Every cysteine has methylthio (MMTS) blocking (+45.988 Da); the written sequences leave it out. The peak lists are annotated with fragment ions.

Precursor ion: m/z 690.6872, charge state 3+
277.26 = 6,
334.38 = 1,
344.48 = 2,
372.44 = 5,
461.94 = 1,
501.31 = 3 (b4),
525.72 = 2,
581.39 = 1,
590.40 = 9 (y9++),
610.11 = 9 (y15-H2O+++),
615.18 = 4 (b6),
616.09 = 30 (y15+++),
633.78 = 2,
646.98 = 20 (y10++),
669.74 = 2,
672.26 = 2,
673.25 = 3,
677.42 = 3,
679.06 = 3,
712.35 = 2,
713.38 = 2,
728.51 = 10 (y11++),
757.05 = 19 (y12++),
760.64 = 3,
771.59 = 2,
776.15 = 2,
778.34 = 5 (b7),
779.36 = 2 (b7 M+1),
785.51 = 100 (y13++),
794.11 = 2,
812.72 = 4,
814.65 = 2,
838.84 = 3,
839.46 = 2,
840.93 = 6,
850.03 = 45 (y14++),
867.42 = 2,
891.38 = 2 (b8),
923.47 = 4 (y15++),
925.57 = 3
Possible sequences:
1) [-17.0265]-QLFEGGYLEQYKEIIEK [0.99]
Formula: C97H144N20O30
Cleavages seen: 7 of 16
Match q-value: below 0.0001
From protein: Troponin T (BEMITA_LOCUS5812, A0A9P0A8Z1)
Residues: 255-271

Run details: Taxonomy: Bemisia tabaci. Conditions of this sample: material: whole adult insects; medium: cotton seedlings. Proteolysis: trypsin. Instrument = LTQ Orbitrap Velos. Fragments were measured at unit resolution, so match them within 0.5 m/z.